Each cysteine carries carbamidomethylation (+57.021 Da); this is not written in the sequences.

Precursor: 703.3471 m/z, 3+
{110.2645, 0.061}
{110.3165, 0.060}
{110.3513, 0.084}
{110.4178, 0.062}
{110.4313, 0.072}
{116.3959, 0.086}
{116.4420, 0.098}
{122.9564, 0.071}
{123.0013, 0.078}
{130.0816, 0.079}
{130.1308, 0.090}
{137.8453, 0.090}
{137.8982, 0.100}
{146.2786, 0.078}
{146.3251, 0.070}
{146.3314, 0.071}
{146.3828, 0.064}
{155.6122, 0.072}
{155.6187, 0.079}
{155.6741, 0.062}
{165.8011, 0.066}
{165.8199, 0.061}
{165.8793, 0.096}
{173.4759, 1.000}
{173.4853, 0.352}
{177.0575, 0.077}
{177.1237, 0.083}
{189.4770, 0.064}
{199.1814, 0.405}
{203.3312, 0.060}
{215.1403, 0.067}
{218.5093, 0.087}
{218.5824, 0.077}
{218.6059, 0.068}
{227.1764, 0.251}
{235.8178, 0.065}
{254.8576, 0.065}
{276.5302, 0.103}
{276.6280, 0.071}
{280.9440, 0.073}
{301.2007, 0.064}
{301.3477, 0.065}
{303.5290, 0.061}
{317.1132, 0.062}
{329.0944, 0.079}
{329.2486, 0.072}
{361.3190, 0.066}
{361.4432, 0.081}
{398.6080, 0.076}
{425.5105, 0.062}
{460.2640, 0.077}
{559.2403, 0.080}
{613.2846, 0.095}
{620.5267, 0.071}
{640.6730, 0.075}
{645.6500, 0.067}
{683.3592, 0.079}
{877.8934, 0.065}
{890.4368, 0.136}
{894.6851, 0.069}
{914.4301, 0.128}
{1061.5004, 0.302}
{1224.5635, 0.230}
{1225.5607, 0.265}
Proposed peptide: ILENSDIVYFACASHNVR [90%]
Share of listed intensity explained: 23%
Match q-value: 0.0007
From protein: L-glutamate gamma-semialdehyde dehydrogenase (putA, Q725V6)
Position in protein: 347-364
Taxon: Nitratidesulfovibrio vulgaris
Residues whose order the peaks leave open: E3-V8, A11-C12, A13-R18
Explained peaks:
199.1814 a2
227.1764 b2
683.3592 y6
914.4301 y8
1061.5004 y9
1224.5635 y10
1225.5607 y10 13C

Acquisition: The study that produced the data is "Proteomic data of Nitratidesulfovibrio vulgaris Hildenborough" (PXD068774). The origin of the sample is Nitratidesulfovibrio vulgaris str. Hildenborough. Cell pellets freeze-thaw lysed, deoxycholate, DTT/IAA, in-solution trypsin digestion, BSA spike, C18 ziptip desalting; nanoLC C18 120-min gradient, Orbitrap Fusion positive mode, CID MS2 in ion trap, label-free. Recorded for this sample: strain: Hildenborough DSM 644; material: whole cell pellet; treatment: no sulfamethoxazole; dose: 0 µM; medium: hydrogen, acetate, sulfate; time: day 31, late stationary phase; extract: tryptic digest of crude extract. Cleaved with trypsin. Instrument and fragmentation method: Orbitrap Fusion, HCD.